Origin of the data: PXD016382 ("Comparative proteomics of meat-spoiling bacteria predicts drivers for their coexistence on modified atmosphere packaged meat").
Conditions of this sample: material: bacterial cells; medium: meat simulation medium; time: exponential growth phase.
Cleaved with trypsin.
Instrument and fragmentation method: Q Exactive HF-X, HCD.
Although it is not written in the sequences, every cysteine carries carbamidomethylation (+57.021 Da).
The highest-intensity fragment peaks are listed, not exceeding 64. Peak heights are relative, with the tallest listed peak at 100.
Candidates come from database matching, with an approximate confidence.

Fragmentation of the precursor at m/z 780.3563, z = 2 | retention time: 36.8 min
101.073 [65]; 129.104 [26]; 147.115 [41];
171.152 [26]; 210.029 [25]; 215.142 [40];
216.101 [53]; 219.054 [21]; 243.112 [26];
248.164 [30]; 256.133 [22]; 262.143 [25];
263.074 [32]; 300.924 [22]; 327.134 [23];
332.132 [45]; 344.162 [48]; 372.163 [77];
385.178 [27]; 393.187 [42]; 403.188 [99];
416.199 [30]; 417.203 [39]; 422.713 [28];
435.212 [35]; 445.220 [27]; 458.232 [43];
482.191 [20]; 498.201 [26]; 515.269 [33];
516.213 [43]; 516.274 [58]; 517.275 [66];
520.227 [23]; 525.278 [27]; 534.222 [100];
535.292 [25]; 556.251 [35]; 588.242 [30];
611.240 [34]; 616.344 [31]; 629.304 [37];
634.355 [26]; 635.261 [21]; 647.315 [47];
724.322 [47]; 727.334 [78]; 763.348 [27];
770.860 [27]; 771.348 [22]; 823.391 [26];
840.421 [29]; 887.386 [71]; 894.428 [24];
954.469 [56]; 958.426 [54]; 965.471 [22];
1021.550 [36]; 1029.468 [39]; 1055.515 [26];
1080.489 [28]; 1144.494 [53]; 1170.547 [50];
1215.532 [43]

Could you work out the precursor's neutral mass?
(m/z − 1.00728) × 2 = 1558.698 Da.

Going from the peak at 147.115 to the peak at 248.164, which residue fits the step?
Observed difference: 101.049. Matching residue: threonine (T). Residue mass: 101.048.

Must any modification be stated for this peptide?
Yes: oxidation on M3.

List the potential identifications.
ELM[Oxidation]DTNLSDNYTK
Certainty: very high, 99%

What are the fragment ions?
129.10 is y1-H2O; 147.12 is y1; 215.14 is a2; 248.16 is y2; 372.16 is b3-H2O; 525.28 is y4; 588.24 is b5-H2O; 727.33 is y6; 771.35 is precursor-H2O++; 823.39 is y7-NH3; 840.42 is y7; 954.47 is y8; 1055.52 is y9; 1170.55 is y10

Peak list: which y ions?
y1, y2, y4, y6, y7, y8, y9 and y10.

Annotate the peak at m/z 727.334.
Assignment for m/z 727.334: y6, i.e. the last 6 residues (SDNYTK), charge 1+.

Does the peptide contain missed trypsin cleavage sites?
Zero.